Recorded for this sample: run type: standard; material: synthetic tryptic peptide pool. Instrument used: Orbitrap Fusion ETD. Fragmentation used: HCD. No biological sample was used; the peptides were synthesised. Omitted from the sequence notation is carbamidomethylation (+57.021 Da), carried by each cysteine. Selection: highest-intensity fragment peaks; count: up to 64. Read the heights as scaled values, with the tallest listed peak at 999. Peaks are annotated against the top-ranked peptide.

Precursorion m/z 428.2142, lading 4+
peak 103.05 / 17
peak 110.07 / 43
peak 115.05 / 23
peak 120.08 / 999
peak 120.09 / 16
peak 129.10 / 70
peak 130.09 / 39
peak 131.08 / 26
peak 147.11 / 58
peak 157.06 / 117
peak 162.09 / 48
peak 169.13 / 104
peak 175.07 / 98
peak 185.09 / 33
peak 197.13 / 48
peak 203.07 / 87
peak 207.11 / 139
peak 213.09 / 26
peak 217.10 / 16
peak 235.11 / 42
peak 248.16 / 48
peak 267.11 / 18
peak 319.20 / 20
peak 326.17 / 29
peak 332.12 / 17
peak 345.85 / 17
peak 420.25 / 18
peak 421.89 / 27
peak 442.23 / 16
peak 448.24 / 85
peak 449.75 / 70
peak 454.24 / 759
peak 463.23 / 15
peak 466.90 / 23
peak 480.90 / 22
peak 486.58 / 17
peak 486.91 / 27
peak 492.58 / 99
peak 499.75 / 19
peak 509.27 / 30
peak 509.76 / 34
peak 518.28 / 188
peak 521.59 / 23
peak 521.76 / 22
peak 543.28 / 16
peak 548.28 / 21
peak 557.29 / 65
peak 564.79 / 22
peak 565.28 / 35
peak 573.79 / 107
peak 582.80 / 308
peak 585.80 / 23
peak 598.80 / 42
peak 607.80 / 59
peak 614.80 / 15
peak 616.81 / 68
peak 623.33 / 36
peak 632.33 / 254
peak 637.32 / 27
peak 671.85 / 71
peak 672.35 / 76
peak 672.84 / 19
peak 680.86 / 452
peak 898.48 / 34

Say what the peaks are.
- y1+ +K, 147.11
- y2+ +T, 248.16
- y3+ +A, 319.20
- y4+ +T, 420.25
- y8+, 898.48
- y8++, 449.75
- y9++ +H, 518.28
- y9+++, 345.85
- y10++ +E, 582.80
- y11++ +V, 632.33
- y11+++, 421.89
- y12++ +P, 680.86
- y12+++, 454.24
- y13+++ +D, 492.58
- y14+++ +S, 521.59
- b2+ +FS, 235.11
- y1-H2O+, 129.10
- y1-NH3+, 130.09
- y9-H2O++, 509.27
- y9-NH3++, 509.76
- y10-H2O++, 573.79
- y11-H2O++, 623.33
- y12-H2O++, 671.85
- b2-H2O+, 217.10
- b3-H2O+, 332.12
- a2+, 207.11
- int PV-CO, 169.13
- int SD-CO, 175.07
- int DP-CO, 185.09
- int PV, 197.13
- int SD, 203.07
- int DP, 213.09
- int EH, 267.11
- int PVE, 326.17
- int PVEH, 463.23
- imm H, 110.07
- imm F, 120.08
- y12-H2O++ iso1, 672.35
- y12-H2O++ iso2, 672.84

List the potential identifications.
FSDPVEHGQRHTATK (99%)

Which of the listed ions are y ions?
y1, y2, y3, y4, y8, y9, y10, y11, y12, y13 and y14.

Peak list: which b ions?
b2.